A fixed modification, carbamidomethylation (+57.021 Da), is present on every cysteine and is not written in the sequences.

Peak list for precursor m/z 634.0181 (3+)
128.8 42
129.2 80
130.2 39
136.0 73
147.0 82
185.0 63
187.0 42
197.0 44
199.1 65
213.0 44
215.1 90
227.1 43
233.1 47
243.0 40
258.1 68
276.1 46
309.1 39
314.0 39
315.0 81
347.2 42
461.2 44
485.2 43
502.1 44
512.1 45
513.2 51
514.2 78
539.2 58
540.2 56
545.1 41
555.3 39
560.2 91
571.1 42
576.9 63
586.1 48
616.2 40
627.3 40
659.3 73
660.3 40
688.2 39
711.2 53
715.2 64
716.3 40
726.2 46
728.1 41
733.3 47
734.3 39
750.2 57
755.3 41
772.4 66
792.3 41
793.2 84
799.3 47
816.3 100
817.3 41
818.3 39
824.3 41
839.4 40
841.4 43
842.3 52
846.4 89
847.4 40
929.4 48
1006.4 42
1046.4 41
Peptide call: GGKPSISQSEINSLLIEK - 99%
PTMs: none
Chemical formula: C82H142N22O29
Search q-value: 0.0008
Organism: Trichodesmium erythraeum
Precursor neutral mass: 1899.032 Da
Peaks accounted for:
128.8 42 ?
129.2 80 ?
130.2 39 ?
136.0 73 ?
147.0 82 y1
185.0 63 ?
187.0 42 ?
197.0 44 ?
199.1 65 ?
213.0 44 ?
215.1 90 a3
227.1 43 ?
233.1 47 ?
243.0 40 b3
258.1 68 ?
276.1 46 y2
309.1 39 ?
314.0 39 ?
315.0 81 ?
347.2 42 ?
461.2 44 ?
485.2 43 ?
502.1 44 y4
512.1 45 ?
513.2 51 ?
514.2 78 ?
539.2 58 ?
540.2 56 ?
545.1 41 ?
555.3 39 ?
560.2 91 ?
571.1 42 ?
576.9 63 ?
586.1 48 ?
616.2 40 ?
627.3 40 b7
659.3 73 ?
660.3 40 ?
688.2 39 ?
711.2 53 ?
715.2 64 ?
716.3 40 ?
726.2 46 ?
728.1 41 ?
733.3 47 ?
734.3 39 ?
750.2 57 ?
755.3 41 b8
772.4 66 ?
792.3 41 ?
793.2 84 ?
799.3 47 ?
816.3 100 y7
817.3 41 y7+i
818.3 39 ?
824.3 41 ?
839.4 40 ?
841.4 43 ?
842.3 52 b9
846.4 89 ?
847.4 40 ?
929.4 48 y8
1006.4 42 ?
1046.4 41 ?

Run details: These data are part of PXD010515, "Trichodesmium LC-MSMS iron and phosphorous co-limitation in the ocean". Sample species: Trichodesmium erythraeum IMS101. Sample conditions: strain: IMS101. Cleavage enzyme: trypsin. Analysis was carried out on Orbitrap Fusion. The fragment scans are low resolution (about ±0.5 m/z).